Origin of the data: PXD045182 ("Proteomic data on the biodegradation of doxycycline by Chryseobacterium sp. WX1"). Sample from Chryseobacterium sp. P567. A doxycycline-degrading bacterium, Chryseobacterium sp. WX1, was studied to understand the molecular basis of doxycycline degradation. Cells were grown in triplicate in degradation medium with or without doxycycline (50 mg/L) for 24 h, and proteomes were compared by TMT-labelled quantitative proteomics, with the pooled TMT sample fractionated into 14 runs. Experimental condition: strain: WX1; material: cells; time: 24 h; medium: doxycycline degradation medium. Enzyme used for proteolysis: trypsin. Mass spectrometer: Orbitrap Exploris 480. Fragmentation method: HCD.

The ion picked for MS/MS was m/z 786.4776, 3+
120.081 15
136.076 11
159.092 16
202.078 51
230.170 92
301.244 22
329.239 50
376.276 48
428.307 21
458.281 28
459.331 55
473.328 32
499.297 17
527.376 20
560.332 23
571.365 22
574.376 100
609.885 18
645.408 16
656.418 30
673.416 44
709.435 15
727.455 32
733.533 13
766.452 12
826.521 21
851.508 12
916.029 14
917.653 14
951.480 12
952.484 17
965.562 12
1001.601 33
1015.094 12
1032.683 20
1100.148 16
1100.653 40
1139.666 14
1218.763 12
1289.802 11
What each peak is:
m/z 376.28: y1
m/z 733.53: y2
m/z 917.65: y4
m/z 459.33: y4^2+
m/z 1032.68: y5
m/z 1218.76: y6
m/z 609.89: y6^2+
m/z 1289.80: y7
m/z 645.41: y7^2+
m/z 709.44: y9^2+
m/z 766.45: y10^2+
m/z 851.51: y12^2+
m/z 916.03: y13^2+
m/z 965.56: y14^2+
m/z 1015.09: y15^2+
m/z 329.24: b1
m/z 428.31: b2
m/z 527.38: b3
m/z 656.42: b4
m/z 727.46: b5
m/z 826.52: b6
m/z 1139.67: b10
m/z 301.24: a1
m/z 159.09: imm W
m/z 230.17: tag ion
Proposed peptide: (+229.16)-VVVEAVNGAAWDALK(+229.16)K(+229.16), very high
PTMs: a TMT 6/10/11-plex tag on the N-terminus, a TMT 6/10/11-plex tag on K15 and a TMT 6/10/11-plex tag on K16 | Formula: C100[13C]12H184N23[15N]3O28 | Intensity explained: 57% | Order not fixed by the main ion series: G8-A9, A13-L14